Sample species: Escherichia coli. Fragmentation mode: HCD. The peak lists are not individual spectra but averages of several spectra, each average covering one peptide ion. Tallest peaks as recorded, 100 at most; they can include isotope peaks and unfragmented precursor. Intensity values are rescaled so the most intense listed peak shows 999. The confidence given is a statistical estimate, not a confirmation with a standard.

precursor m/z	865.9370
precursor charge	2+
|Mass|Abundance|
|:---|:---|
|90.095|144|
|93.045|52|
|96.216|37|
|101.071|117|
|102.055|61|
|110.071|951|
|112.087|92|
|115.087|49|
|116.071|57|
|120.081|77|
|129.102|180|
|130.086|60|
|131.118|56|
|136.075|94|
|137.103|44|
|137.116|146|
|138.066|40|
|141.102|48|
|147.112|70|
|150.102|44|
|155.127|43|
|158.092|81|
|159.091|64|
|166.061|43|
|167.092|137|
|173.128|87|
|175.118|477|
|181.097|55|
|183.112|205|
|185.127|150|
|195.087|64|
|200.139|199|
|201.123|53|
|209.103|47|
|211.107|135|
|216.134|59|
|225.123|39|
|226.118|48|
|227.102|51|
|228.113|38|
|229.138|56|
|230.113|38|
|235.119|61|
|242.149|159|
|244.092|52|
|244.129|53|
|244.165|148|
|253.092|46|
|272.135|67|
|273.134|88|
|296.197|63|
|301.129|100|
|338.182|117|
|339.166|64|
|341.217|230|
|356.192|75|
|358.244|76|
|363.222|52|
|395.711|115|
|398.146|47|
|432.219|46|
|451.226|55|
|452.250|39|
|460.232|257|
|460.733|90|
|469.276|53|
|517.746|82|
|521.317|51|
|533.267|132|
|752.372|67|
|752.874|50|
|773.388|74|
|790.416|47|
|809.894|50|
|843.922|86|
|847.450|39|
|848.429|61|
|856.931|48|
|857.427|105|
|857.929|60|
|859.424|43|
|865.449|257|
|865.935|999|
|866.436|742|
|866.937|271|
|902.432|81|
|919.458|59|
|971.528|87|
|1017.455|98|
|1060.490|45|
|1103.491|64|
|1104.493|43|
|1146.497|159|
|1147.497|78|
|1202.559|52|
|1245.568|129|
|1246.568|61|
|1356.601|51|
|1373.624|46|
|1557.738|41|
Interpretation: LNLQVEDETRTQER
Probability correct: 99%
Elemental formula: C70H119N23O28; Monoisotopic mass: 1729.8595 Da; Share of listed intensity explained: 49%; Protein: HTH-type transcriptional regulator ArgP (argP, P0A8S1); Residues: 121-134; Taxon: Escherichia coli
Fragment assignments: 175.118 y1, 432.219 y3, 533.267 y4, 790.416 y6, 919.458 y7, 460.232 y7²⁺, 517.746 y8²⁺, 752.372 y12²⁺, 341.217 b3, 469.276 b4, 158.092 y1-NH3, 773.388 y6-NH3, 902.432 y7-NH3, 451.226 y7-H2O²⁺, 1017.455 y8-NH3, 1146.497 y9-NH3, 1245.568 y10-NH3, 1373.624 y11-NH3, 211.107 b2-NH3, 452.250 b4-NH3, 200.139 a2, 856.931 p-H2O²⁺, 857.427 p-NH3²⁺, 865.935 p²⁺, 356.192 internal NLQ, 101.071 imm. Q, 102.055 imm. E, 112.087 imm. R-NH3, 460.733 y7²⁺ 13C, 752.874 y12²⁺ 13C, 857.929 p-NH3²⁺ 13C, 866.436 p²⁺ 13C, 866.937 p²⁺ 13C2, 1147.497 y9-NH3 13C, 1246.568 y10-NH3 13C